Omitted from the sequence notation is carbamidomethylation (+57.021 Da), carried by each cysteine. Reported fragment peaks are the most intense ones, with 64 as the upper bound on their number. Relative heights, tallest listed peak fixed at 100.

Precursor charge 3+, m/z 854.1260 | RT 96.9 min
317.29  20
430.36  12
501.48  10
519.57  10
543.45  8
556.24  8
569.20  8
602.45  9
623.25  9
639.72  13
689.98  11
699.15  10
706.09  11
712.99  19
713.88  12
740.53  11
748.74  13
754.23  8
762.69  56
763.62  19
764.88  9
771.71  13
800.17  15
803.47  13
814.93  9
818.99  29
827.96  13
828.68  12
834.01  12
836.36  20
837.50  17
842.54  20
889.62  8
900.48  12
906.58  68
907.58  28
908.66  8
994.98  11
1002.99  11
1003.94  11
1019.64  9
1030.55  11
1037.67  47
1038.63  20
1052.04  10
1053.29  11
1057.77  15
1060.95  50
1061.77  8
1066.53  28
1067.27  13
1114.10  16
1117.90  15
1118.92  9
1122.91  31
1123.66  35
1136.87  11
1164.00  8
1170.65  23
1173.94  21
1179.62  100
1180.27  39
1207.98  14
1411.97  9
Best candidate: LTLLDPLFHVGAFVMGSCTALLGK (99%)
Calculated mass: 2559.3593 Da
Precursor error: -1.2 ppm
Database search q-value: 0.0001
Source protein: 5-demethoxyubiquinone hydroxylase, mitochondrial (Tb03.48K5.620, Q582P6)
Organism: Trypanosoma brucei
Neutral mass: 2559.356 Da
Annotated peaks: y3 at 317.29, y4 at 430.36, y5 at 501.48, y6 at 602.45, y9 at 906.58, y10 at 1037.67, y10^2 at 519.57, y11 at 1136.87, y14 at 1411.97, y19^2 at 1002.99, y20^2 at 1060.95, y22^2 at 1173.94, b12^2 at 639.72, b13^2 at 712.99, b15^2 at 827.96, b19^2 at 1030.55, b20^2 at 1066.53, b21^2 at 1122.91, b22^2 at 1179.62, b23^2 at 1207.98, y10-18 at 1019.64, b14^2 or y7 at 762.69, y9 iso1 at 907.58, y10 iso1 at 1038.63

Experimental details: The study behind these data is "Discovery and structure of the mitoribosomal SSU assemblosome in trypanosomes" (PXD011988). The sample is from Trypanosoma brucei brucei TREU927. Sample conditions: strain: TREU927; material: affinity-purified mitoribosomal small subunit assembly intermediate. The protein sample was treated with trypsin for digestion. Source instrument: LTQ Orbitrap Elite. MS2 resolution: low (0.5 m/z tolerance).